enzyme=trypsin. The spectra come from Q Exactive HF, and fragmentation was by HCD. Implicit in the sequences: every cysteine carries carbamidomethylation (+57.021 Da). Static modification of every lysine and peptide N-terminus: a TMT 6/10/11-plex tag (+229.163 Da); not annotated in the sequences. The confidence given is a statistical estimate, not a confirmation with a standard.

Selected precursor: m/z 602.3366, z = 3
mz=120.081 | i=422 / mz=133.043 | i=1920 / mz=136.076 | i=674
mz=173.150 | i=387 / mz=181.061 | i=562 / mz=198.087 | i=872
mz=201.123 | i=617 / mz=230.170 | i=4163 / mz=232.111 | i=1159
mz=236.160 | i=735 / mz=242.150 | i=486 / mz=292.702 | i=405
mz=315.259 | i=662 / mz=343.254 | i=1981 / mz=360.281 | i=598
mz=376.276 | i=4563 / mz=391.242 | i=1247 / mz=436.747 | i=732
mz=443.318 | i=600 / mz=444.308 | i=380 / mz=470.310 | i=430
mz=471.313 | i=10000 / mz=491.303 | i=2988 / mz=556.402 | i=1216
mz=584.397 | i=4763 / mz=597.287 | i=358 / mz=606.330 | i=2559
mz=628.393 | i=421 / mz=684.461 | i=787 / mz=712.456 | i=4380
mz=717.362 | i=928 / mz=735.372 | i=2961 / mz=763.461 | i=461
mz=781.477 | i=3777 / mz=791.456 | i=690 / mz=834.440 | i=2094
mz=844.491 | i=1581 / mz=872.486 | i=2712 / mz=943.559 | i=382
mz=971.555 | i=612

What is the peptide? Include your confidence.
- LQIQCVVEDDK (99%)

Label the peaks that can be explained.
| m/z | ion |
|---|---|
| 376.276 | y1 |
| 491.303 | y2 |
| 606.330 | y3 |
| 735.372 | y4 |
| 834.440 | y5 |
| 343.254 | b1 |
| 471.313 | b2 |
| 584.397 | b3 |
| 712.456 | b4 |
| 872.486 | b5 |
| 971.555 | b6 |
| 717.362 | y4-H2O |
| 315.259 | a1 |
| 443.318 | a2 |
| 556.402 | a3 |
| 684.461 | a4 |
| 844.491 | a5 |
| 943.559 | a6 |
| 242.150 | int QI |
| 133.043 | Imm-C(cam) |
| 230.170 | tag ion |